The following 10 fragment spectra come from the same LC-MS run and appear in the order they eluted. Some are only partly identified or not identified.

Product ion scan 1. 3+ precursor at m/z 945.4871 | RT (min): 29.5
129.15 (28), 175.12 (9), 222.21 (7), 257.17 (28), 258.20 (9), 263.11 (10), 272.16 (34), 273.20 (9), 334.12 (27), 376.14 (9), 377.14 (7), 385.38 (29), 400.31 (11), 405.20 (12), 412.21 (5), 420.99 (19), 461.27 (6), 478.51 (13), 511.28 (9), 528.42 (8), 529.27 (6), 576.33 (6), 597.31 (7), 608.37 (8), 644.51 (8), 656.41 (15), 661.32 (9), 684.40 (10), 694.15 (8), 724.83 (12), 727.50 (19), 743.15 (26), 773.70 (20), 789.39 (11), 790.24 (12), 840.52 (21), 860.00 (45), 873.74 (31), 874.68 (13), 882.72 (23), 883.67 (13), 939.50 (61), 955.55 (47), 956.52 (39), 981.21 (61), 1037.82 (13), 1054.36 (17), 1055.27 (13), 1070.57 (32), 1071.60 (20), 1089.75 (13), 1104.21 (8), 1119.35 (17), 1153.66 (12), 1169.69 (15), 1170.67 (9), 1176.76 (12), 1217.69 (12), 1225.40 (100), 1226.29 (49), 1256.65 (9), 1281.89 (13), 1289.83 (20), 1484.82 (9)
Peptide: KKKPDYLPYAEDESVDDLAQQKPR with an M+1 precursor - 90%
Ions assigned:
175.12	y1
272.16	y2
400.31	y3
528.42	y4
656.41	y5
727.50	y6
840.52	y7
420.99	y7^2+
955.55	y8
478.51	y8^2+
1070.57	y9
1169.69	y10
1256.65	y11
981.21	y17^2+
1037.82	y18^2+
1119.35	y19^2+
1176.76	y20^2+
1225.40	y21^2+
860.00	y22^3+
257.17	b2
129.15	b2^2+
385.38	b3
597.31	b5
724.83	b12^2+
789.39	b13^2+
882.72	b15^2+
1054.36	b18^2+
1089.75	b19^2+
1153.66	b20^2+
1217.69	b21^2+
1281.89	b22^2+
511.28	y4-NH3
576.33	y10-H2O^2+
684.40	y12-H2O^2+
939.50	prec-H2O^3+
1071.60	y9 isotope
1170.67	y10 isotope

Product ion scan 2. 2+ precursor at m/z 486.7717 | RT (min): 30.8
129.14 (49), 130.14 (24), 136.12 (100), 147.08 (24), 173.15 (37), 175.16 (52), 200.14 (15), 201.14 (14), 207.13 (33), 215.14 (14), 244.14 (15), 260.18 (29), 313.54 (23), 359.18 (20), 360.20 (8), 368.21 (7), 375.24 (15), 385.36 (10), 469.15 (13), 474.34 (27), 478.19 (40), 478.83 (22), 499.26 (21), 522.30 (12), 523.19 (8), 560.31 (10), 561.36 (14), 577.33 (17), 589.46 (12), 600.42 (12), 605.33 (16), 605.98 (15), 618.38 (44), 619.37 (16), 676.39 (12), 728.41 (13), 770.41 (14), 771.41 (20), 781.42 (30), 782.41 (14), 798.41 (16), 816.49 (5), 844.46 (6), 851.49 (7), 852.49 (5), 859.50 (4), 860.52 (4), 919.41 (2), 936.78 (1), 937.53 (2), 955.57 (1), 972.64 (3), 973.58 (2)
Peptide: VGQVDVDIK - 90%
Ions assigned:
147.08	y1
260.18	y2
375.24	y3
474.34	y4
589.46	y5
816.49	y7
499.26	b5
129.14	a2
798.41	y7-H2O or a8
478.19	prec-H2O^2+

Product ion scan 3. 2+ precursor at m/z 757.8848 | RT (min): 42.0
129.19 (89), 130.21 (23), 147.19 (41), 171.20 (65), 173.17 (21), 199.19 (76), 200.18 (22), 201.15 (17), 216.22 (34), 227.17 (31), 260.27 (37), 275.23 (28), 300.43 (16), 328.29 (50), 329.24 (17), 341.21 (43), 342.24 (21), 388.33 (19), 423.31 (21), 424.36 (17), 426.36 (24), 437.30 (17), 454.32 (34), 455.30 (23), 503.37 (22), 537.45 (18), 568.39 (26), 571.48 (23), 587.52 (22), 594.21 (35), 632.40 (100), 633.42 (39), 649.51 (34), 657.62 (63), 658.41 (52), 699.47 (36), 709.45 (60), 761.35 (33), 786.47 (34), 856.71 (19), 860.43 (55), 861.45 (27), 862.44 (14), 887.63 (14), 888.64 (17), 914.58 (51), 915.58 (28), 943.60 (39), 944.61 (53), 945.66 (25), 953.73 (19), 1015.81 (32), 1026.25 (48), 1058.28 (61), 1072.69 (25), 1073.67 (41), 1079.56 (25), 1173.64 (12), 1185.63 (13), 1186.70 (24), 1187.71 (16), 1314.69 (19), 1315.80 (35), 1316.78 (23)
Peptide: VVDADASK[+14.0157]GDHMKK - 40%
Ions assigned:
147.19	y1
275.23	y2
944.61	y8
199.19	b2
571.48	b6
129.19	y1-H2O
388.33	y3-H2O
171.20	a2
658.41	y5 or b7
945.66	y8 isotope

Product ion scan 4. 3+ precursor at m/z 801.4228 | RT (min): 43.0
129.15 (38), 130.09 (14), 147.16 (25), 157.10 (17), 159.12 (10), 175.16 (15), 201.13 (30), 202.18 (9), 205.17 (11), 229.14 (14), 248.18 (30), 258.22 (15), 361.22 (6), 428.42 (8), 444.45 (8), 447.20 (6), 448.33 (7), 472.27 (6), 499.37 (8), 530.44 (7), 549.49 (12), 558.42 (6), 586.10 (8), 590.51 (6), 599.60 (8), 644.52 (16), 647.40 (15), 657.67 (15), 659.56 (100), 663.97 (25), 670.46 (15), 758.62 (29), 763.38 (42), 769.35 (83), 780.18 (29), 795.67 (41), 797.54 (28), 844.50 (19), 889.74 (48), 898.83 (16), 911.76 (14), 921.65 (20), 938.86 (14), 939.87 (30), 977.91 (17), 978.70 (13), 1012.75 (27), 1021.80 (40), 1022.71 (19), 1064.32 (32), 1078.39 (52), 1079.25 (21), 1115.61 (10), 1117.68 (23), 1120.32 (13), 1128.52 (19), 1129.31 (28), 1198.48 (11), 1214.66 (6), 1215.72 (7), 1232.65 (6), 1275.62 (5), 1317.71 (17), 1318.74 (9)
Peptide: DTVQREDSLSRPQLESLSITK - 90%
Ions assigned:
147.16	y1
248.18	y2
361.22	y3
448.33	y4
1115.61	y10
558.42	y10^2+
780.18	y14^2+
763.38	y20^3+
444.45	b4
844.50	b7
644.52	b11^2+
921.65	b16^2+
977.91	b17^2+
1021.80	b18^2+
1078.39	b19^2+
1128.52	b20^2+
129.15	y1-H2O
549.49	y10-H2O^2+
1012.75	b18-H2O^2+
795.67	prec-H2O^3+

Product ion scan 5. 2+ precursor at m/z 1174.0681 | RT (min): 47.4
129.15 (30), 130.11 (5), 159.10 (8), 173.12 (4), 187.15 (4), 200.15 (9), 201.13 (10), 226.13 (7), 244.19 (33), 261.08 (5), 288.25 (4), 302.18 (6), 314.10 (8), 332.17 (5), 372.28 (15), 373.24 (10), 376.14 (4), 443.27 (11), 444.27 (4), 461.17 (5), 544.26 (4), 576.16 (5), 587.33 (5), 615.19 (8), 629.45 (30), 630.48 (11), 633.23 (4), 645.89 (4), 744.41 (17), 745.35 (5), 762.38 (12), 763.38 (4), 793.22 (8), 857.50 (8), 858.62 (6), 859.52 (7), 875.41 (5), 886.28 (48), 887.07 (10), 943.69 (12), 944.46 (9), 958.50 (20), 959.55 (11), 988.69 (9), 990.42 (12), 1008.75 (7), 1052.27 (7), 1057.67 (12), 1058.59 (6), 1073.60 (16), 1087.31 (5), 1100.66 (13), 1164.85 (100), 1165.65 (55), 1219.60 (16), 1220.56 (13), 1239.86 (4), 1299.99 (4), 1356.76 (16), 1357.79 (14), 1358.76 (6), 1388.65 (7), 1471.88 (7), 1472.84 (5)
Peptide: none found

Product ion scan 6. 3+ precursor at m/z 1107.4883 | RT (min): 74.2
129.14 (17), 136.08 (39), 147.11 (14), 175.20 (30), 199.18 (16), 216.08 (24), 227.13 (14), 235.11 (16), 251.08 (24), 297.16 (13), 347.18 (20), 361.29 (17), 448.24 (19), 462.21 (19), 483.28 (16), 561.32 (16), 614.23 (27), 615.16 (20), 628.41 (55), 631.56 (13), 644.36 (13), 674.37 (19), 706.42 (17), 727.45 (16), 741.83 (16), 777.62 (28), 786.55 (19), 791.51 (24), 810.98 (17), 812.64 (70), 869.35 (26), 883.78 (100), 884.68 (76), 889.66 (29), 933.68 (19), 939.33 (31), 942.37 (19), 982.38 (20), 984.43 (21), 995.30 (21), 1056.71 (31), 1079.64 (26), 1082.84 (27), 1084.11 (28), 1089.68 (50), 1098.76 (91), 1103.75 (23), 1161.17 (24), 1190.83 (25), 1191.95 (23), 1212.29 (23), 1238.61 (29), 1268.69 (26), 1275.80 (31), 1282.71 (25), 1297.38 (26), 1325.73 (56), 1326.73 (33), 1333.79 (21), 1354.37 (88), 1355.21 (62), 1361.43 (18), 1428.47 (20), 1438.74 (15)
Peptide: unidentified

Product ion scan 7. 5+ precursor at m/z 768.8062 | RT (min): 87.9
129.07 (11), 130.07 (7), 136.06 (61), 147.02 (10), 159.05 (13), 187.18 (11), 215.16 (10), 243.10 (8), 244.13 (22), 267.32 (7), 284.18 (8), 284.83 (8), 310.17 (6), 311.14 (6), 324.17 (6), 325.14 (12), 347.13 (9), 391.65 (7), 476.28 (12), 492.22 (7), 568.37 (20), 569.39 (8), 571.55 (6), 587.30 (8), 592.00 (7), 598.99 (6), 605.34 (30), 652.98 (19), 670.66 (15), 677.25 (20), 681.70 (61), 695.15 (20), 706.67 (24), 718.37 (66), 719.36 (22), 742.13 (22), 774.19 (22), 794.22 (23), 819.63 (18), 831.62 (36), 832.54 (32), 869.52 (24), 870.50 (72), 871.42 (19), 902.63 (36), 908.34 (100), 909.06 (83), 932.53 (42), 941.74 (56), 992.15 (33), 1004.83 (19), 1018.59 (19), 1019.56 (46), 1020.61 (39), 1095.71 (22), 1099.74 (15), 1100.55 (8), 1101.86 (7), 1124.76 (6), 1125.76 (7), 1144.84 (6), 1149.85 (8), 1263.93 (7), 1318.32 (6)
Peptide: FEEAQNILKALGTNTSTAPNHTLRIVKESATQDNK - 90%
Ions assigned:
695.15	y12^2+
1263.93	y23^2+
1144.84	b10
129.07	y1-H2O
605.34	y5 or b5
870.50	b24^3+ or y15^2+

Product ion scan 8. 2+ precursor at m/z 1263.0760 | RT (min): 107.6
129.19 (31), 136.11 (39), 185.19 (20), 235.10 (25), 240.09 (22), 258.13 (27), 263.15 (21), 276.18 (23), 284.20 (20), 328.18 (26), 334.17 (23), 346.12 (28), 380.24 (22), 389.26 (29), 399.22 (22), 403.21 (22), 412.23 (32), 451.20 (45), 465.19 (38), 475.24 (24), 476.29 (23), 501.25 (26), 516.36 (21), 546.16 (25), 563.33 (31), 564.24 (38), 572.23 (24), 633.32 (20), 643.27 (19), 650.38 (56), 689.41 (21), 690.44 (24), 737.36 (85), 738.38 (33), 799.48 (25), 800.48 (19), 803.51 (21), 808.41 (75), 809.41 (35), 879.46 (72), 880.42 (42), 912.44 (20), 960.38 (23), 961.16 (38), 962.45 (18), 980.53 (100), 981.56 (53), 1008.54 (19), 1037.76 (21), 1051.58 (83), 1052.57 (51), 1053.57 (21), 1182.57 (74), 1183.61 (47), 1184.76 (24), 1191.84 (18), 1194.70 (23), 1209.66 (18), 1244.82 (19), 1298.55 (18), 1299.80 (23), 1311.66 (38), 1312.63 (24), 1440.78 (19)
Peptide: unidentified

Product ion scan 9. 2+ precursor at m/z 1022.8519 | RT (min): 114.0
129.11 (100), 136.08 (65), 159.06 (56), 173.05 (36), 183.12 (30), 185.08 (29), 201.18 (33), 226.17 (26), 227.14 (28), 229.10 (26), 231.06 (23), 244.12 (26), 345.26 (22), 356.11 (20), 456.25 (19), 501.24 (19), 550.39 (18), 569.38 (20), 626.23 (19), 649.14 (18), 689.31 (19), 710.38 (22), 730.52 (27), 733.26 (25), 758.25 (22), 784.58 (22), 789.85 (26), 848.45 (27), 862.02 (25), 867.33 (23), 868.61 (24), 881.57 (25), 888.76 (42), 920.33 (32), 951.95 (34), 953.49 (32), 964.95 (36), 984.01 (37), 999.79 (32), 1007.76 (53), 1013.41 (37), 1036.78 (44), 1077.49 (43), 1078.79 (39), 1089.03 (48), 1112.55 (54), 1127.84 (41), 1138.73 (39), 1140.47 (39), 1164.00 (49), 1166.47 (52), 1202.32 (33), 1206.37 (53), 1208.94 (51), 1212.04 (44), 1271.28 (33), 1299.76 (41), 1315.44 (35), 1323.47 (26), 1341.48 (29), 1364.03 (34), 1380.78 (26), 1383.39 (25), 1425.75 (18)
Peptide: unidentified

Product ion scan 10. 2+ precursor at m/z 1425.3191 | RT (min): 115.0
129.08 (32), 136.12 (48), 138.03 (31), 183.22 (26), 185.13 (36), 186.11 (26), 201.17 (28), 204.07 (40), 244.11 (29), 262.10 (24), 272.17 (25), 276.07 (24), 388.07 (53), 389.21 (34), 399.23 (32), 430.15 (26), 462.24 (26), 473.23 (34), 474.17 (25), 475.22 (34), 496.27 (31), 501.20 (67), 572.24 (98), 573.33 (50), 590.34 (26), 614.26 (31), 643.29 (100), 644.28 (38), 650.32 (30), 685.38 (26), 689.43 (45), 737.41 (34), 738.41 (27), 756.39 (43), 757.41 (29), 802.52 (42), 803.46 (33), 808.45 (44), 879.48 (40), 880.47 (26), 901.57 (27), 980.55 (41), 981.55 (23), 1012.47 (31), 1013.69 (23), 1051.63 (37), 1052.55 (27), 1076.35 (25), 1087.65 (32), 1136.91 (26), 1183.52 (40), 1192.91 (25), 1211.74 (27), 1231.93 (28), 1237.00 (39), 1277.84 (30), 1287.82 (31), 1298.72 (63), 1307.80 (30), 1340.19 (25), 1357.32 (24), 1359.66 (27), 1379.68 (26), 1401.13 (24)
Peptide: no reliable match

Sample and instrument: Biological source: Mus musculus. Digestion enzyme: trypsin. Mass spectrometer Orbitrap Fusion, fragmentation HCD. Fragments were measured at unit resolution, so match them within 0.5 m/z.